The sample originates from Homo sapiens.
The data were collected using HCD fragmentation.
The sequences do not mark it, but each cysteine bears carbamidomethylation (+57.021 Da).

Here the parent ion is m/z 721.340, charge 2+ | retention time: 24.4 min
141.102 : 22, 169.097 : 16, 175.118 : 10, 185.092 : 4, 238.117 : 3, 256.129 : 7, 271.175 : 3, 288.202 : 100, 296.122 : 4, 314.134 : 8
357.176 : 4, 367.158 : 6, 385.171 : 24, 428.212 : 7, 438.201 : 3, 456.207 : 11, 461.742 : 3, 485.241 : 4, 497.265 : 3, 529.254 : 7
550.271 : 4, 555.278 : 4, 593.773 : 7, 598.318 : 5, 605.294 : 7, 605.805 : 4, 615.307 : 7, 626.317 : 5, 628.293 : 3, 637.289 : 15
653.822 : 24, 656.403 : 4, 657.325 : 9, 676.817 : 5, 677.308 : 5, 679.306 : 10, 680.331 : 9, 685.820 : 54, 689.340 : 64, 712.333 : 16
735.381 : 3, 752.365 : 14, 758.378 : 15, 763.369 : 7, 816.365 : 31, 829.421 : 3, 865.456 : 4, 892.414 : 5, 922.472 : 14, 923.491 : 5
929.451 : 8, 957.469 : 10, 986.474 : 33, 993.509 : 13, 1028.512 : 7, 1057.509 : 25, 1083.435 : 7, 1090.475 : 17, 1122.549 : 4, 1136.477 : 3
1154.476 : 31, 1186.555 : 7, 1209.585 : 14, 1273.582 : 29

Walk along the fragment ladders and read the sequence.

Precursor at m/z 721.340 and 2+, hence neutral mass 1440.665 Da.

y series, read from the C-terminus, beginning at water plus a proton (19.018):
y1 175.118: +156.100 = R
y2 288.202: +113.084 = L/I
y4 550.271: +262.069 = a gap that may be D + M(+15.99), or M + M (this step gives no order)
y5 679.306: +129.035 = E
y6 816.365: +137.059 = H
y7 929.451: +113.086 = L/I
y8 986.474: +57.023 = G
y9 1057.509: +71.035 = A
y10 1186.555: +129.046 = E
y11 1273.582: +87.027 = S
Intact peptide (MH+) less the final y ion: 168.09 = a gap that may be A + P (this step gives no order)

In the b series, reading runs from the N-terminus and begins at a proton (1.007):
b2 169.097: +168.090 = a gap that may be A + P (this step gives no order)
b3 256.129: +87.032 = S
b4 385.171: +129.042 = E
b5 456.207: +71.036 = A
b7 626.317: +170.110 = a gap that may be A + V, or G + L/I (this step gives no order)
b8 763.369: +137.052 = H
b9 892.414: +129.045 = E
b11 1154.476: +262.062 = a gap that may be D + M(+15.99), or M + M (this step gives no order)
Mass difference, last b ion to MH+ minus H2O: 269.19 = a gap that may be L/I + R (this step gives no order)

Reading, N- to C-terminus: [gap 168.090]SEAGLHE[gap 262.062]LR (unresolved stretches are given as masses). Any L could be I.

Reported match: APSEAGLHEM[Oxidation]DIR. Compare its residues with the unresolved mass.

168.090: AP, 168.090 by calculation
262.062: M[Oxidation]D, 262.062 by calculation
Calculated mass 1440.667 Da; observed 1440.665 Da.

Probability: 99%
Assigned peaks:
141.102,a2+
169.097,b2+
175.118,y1+
185.092,internal-PS
238.117,b3-H2O+
256.129,b3+
271.175,y2-NH3+
288.202,y2+
296.122,internal-PSE-H2O
314.134,internal-PSE
357.176,a4+
367.158,b4-H2O+
385.171,b4+
428.212,a5+
438.201,b5-H2O+
456.207,b5+
529.254,y9++
550.271,y4+
555.278,internal-PSEAGL
593.773,y10++
598.318,a7+
605.294,y11-CH4SO++
615.307,y5-CH4SO+
626.317,b7+
628.293,y11-H2O++
637.289,y11++
653.822,y12-CH4SO++
676.817,y12-H2O++
677.308,y12-NH3++
679.306,y5+
685.820,y12++
689.340,precursor-CH4SO++
712.333,precursor-H2O++
735.381,a8+
752.365,y6-CH4SO+
763.369,b8+
816.365,y6+
865.456,y7-CH4SO+
892.414,b9+
922.472,y8-CH4SO+
929.451,y7+
986.474,y8+
993.509,y9-CH4SO+
1057.509,y9+
1090.475,b11-CH4SO+
1122.549,y10-CH4SO+
1136.477,b11-H2O+
1154.476,b11+
1186.555,y10+
1209.585,y11-CH4SO+
1273.582,y11+